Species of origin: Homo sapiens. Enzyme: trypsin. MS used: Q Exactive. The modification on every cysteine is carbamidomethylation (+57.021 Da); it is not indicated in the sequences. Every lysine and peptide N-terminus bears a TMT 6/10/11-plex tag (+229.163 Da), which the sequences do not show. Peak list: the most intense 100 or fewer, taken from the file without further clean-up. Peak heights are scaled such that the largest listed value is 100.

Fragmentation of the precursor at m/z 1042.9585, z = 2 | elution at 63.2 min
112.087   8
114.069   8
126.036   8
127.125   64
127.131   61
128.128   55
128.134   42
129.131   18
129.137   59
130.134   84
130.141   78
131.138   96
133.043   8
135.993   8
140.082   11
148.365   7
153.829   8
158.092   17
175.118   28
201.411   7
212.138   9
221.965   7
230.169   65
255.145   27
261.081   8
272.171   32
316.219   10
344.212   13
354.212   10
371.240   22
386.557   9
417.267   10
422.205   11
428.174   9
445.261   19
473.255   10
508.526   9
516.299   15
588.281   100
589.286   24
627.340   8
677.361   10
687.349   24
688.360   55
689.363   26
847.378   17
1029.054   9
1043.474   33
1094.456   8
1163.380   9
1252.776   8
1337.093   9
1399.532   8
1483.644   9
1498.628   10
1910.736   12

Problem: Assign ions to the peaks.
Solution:
  588.28 b3
  131.14 reporter
  130.13 reporter
  130.14 reporter
  230.17 cleaved tag
  127.13 reporter
  127.13 reporter
  129.14 reporter
  688.36 y6
  128.13 reporter
  128.13 reporter
  272.17 y2
  175.12 y1
  255.15 y2-NH3
  689.36 y6+i
  687.35 b4
  589.29 b3+i
  371.24 y3
  445.26 a2
  129.13 reporter
  158.09 y1-NH3
  847.38 b5
  344.21 b1
  473.26 b2
  354.21 y3-NH3
  316.22 a1
  112.09 imm. R-NH3
  133.04 imm. C(cam)

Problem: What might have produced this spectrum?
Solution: {"NEDVCSCSTDTSEVPR": "near certain, 99%"}

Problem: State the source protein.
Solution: Nuclear pore complex protein Nup153 (NUP153, P49790), residues 62 to 77.

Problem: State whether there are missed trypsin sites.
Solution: Missed cleavages: none.

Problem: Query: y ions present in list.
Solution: y1, y2, y3 and y6.

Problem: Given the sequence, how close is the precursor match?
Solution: Against the calculated m/z of 1042.9567, the error is +1.7 ppm.